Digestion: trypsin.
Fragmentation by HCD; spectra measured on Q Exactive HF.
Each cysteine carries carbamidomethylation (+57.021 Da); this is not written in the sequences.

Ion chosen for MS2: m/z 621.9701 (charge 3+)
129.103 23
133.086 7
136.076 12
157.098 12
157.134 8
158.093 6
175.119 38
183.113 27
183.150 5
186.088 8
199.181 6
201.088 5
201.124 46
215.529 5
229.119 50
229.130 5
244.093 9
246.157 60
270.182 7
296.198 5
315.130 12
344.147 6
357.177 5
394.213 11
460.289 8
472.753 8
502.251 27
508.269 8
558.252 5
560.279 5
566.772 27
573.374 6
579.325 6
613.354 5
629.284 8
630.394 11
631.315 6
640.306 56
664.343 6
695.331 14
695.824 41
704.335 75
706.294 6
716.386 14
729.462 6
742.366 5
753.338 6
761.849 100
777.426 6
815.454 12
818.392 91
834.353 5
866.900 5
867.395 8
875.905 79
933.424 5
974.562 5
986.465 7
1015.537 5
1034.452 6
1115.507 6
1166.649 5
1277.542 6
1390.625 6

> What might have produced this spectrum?
LDLDQFESERANAEAR
Est. probability: 0.99

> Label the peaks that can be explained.
ion	m/z
y1	175.119
y2	246.157
y5	560.279
y6	631.315
y7++	394.213
y9++	502.251
y10++	566.772
y11++	640.306
y12++	704.335
y13++	761.849
y14++	818.392
y15++	875.905
b2	229.119
y1-NH3	158.093
y2-NH3	229.130
y9-NH3	986.465
y10-NH3	1115.507
y12-NH3	1390.625
y12-H2O++	695.331
y12-NH3++	695.824
y13-NH3++	753.338
y15-H2O++	866.900
y15-NH3++	867.395
a2	201.124
internal-AN	186.088
internal-AE	201.088
internal-DQ	244.093
internal-NAE	315.130
internal-DLD	344.147
internal-LDQ	357.177

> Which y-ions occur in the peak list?
y1, y2, y5, y6, y7, y9, y10, y11, y12, y13, y14 and y15.

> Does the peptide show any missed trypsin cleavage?
1 missed: after R10.

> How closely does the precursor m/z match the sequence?
Computed m/z 621.9659, giving +6.8 ppm error.